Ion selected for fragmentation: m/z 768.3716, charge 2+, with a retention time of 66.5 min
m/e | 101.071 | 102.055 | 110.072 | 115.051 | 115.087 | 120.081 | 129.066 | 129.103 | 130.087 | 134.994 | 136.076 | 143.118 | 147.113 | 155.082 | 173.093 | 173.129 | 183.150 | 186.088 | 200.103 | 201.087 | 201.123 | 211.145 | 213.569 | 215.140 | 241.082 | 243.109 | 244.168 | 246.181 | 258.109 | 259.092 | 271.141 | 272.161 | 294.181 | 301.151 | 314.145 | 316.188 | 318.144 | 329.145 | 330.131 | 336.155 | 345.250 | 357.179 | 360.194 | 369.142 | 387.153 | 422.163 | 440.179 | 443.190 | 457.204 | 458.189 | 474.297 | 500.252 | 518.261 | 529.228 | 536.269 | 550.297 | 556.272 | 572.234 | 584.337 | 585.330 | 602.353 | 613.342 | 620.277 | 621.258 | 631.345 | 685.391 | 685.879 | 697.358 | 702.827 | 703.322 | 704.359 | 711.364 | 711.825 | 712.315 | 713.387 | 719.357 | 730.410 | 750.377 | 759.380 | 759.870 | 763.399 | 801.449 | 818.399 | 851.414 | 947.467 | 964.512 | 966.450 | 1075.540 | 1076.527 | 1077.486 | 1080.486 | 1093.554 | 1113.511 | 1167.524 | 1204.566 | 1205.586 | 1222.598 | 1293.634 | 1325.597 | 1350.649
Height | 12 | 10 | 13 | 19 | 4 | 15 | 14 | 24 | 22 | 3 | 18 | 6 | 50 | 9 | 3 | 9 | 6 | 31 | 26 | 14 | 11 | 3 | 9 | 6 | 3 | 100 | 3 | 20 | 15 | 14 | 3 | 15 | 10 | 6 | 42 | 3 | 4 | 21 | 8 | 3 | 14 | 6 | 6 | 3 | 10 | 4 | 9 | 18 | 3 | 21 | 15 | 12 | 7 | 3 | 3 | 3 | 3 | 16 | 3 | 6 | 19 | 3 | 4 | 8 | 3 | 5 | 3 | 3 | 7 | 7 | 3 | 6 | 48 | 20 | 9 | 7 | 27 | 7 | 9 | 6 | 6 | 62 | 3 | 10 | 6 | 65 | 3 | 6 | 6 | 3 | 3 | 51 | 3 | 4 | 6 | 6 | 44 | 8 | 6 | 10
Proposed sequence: (carb)-AAGAEEYAQQEVVK
Match confidence: 0.90
Mods: carbamylation on the N-terminus | Molecular formula: C65H102N18O25 | Monoisotopic mass: 1534.7264 Da | Intensity explained: 67% | Cleavages seen: 13 of 13 | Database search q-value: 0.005 | Protein: 2',3'-cyclic-nucleotide 3'-phosphodiesterase (Cnp, P16330) | Residues: 261-274 | Species: Mus musculus | Observed mass: 1534.729 Da | Stretches of unproven order: none
Annotation: {"y1 +K": 147.113, "y2 +V": 246.181, "y3 +V": 345.250, "y4 +E": 474.297, "y5 +Q": 602.353, "y6 +Q": 730.410, "y7 +A": 801.449, "y8 +Y": 964.512, "y9 +E": 1093.554, "y10 +E": 1222.598, "y11 +A": 1293.634, "y12 +G": 1350.649, "b1 +(carb)-A": 115.051, "b2 +A": 186.088, "b3 +G": 243.109, "b4 +A": 314.145, "b5 +E": 443.190, "b6 +E": 572.234, "y1-H2O": 129.103, "y1-NH3": 130.087, "y5-H2O": 584.337, "y5-NH3": 585.330, "y6-NH3": 713.387, "y9-H2O": 1075.540, "y9-NH3": 1076.527, "int. AG": 129.066, "int. AE-CO": 173.093, "int. AQ": 200.103, "int. AE": 201.087, "int. EE-H2O": 241.082, "int. QE": 258.109, "int. EE": 259.092, "int. AGAE": 329.145, "int. AEE": 330.131, "int. QEV": 357.179, "int. GAEE": 387.153, "int. AQQE": 457.204, "immonium Q": 101.071, "immonium E": 102.055, "immonium Y": 136.076}

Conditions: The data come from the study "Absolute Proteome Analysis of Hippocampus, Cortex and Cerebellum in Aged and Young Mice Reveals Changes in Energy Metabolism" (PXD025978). The sample was obtained from Mus musculus. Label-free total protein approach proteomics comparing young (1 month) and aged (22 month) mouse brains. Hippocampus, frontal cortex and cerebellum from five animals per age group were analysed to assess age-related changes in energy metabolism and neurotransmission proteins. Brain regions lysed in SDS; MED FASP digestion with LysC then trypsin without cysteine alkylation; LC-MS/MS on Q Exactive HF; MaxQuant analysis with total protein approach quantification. Sample conditions: strain: C57BL/10J; extract: SDS lysate, MED FASP LysC and trypsin digest. The peptides come from proteins digested with trypsin. Recorded with HCD fragmentation (instrument: Q Exactive HF).